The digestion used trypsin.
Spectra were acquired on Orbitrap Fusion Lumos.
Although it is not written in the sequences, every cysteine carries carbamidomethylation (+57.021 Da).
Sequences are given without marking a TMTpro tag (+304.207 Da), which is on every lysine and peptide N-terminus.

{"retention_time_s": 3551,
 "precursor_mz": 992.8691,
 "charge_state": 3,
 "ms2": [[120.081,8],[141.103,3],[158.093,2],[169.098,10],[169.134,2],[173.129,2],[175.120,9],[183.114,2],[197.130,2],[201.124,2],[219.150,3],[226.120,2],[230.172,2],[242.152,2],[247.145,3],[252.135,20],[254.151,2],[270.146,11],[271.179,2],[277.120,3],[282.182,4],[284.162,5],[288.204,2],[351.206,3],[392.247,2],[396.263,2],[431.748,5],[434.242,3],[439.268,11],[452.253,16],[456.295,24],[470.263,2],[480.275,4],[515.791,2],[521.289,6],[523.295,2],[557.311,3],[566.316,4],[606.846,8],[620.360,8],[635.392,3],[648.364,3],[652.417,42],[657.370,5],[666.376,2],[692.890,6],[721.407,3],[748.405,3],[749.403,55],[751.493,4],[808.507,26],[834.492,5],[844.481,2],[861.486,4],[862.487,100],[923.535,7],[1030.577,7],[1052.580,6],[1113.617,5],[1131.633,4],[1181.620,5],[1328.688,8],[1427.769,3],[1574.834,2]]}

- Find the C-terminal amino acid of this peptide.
  Arginine, i.e. R.

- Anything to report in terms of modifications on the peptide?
  Nope.

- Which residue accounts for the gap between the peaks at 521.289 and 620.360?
  The gap amounts to 99.071; the matching residue is valine (V) at residue mass 99.068.

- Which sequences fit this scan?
  SEVEIPATVTAFVFEEDGVPVPALR
Posterior probability: 99%

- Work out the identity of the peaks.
  175.12 y1, 288.20 y2, 456.30 y4, 652.42 y6, 751.49 y7, 808.51 y8, 923.54 y9, 1052.58 y10, 1181.62 y11, 1328.69 y12, 1427.77 y13, 1574.83 y14, 392.25 b1, 521.29 b2, 620.36 b3, 749.40 b4, 862.49 b5, 1030.58 b7, 1131.63 b8, 158.09 y1-NH3, 271.18 y2-NH3, 439.27 y4-NH3, 635.39 y6-NH3, 844.48 b5-H2O, 1113.62 b8-H2O, 721.41 a4, 834.49 a5, 141.10 internal PA-CO, 169.10 internal PA, 169.13 internal VP-CO, 173.13 internal TV-CO, 183.11 internal TV-H2O, 197.13 internal VP, 201.12 internal TV, 219.15 internal FV-CO, 247.15 internal FV, 252.14 internal PAT-H2O, 254.15 internal GVP, 270.15 internal PAT, 277.12 internal FE, 282.18 internal IPA, 470.26 internal PATVT, 120.08 imm. F

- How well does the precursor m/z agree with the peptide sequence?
  Calculated m/z 992.8678 implies an error of +1.3 ppm.